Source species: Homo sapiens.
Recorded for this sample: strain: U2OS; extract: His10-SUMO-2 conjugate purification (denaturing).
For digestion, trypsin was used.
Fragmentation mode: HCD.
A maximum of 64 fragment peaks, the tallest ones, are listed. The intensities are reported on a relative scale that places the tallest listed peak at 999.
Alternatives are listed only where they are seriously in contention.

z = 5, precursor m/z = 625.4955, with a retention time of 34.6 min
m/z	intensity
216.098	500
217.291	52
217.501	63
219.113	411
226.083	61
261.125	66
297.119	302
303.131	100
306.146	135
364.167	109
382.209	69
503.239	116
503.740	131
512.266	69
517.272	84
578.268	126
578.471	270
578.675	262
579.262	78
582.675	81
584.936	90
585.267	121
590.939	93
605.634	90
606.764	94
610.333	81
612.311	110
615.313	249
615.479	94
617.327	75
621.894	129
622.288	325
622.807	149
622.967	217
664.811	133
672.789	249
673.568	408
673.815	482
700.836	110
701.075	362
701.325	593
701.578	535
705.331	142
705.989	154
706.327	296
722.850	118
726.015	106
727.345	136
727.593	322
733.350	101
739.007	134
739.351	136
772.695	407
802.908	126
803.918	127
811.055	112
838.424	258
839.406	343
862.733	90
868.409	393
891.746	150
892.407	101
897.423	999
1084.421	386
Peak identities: y24+++ 897.423 | b2+ 219.113 | y20+++ 772.695 | y23+++ 868.409 | y9+ 1084.421 | y22+++ 839.406 | y18+++ 13C 706.327 | y18+++ 705.989 | b3+ 306.146 | y19+++ 739.007 | precursor-H2O^5 621.894 | b15-H2O++ 803.918 | y3+ 364.167 | b9-NH3+ 892.407 | internal SQS 303.131 | y10++ 606.764
Candidate sequences:
1. AFSQSSSLTVHVRSHTGEKPYGC[+57.0215]NEC[+57.0215]GK - good
Precursor mass error: +3.6 ppm | Cleavages seen: 11 of 27 | Protein match: Zinc finger protein OZF (ZNF146, Q15072) | Location: 220-247 | Taxon: Homo sapiens | Precursor neutral mass: 3122.441 Da